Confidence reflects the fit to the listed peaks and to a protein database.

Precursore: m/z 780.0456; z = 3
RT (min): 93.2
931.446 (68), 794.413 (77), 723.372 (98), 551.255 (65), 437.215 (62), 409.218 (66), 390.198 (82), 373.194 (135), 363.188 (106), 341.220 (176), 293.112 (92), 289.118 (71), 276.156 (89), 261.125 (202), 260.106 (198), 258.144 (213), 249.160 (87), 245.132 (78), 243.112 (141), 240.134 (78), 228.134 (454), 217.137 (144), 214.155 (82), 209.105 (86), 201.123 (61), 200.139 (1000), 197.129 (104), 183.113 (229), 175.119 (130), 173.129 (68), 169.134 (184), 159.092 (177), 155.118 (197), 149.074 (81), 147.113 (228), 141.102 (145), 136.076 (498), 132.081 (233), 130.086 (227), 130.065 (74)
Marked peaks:
  200.139 a2
  136.076 immonium Y
  228.134 b2
  147.113 y1
  130.086 y1-NH3
  258.144 y2-H2O
  260.106 MQ internal
  341.220 b3
  217.137 LM-CO internal
  373.194 LMQ internal
  723.372 y6
  293.112 YE internal
  276.156 y2
  209.105 HA internal
  390.198 y3
  245.132 LM internal
  794.413 y7
Candidates, best first: {"NILMQLYEANSEHAGYLNEK isolated at M+1": 0.90}
Mods: none | Monoisotopic mass: 2336.1107 Da | Bonds covered: 7 of 19 | Organism: Homo sapiens | Stretches of unproven order: N1-I2, M4-H13, G15-L17

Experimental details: Source species: Homo sapiens. Label-free shotgun proteomics of aqueous humor from patients with cataract, glaucoma, and pseudoexfoliation syndrome, comparing protein profiles between eye conditions. Twenty-nine samples were each injected about three times. The protein sample was treated with trypsin for digestion. Fragmentation mode: HCD.